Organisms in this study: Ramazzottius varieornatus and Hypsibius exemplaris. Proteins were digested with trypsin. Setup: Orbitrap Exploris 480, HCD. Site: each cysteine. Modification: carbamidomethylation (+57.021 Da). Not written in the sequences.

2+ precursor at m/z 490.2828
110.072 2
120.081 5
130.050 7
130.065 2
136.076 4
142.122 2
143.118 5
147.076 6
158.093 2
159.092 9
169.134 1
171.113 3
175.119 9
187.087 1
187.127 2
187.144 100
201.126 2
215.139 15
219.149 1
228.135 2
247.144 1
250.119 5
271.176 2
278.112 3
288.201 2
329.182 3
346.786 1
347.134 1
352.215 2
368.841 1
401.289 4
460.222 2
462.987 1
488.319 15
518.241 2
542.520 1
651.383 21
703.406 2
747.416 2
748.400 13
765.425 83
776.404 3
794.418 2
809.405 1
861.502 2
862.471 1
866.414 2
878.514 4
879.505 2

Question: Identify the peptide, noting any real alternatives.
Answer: TLNYSIIR
Posterior probability: 95%

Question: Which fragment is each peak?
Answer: 187.144 a2+; 765.425 y6+; 651.383 y5+; 488.319 y4+; 215.139 b2+; 748.400 y6-NH3+; 175.119 y1+; 250.119 NY-CO internal; 878.514 y7+; 401.289 y3+; 136.076 Imm-Y; 329.182 b3+; 278.112 NY internal; 271.176 y2-NH3+; 228.135 LN internal; 288.201 y2+; 158.093 y1-NH3+; 747.416 y6-H2O+

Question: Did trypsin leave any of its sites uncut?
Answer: None present.

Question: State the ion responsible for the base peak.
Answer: The ion a2+ gives the peak at m/z 187.144; it corresponds to the first 2 residues (TL), charge 1+, minus CO.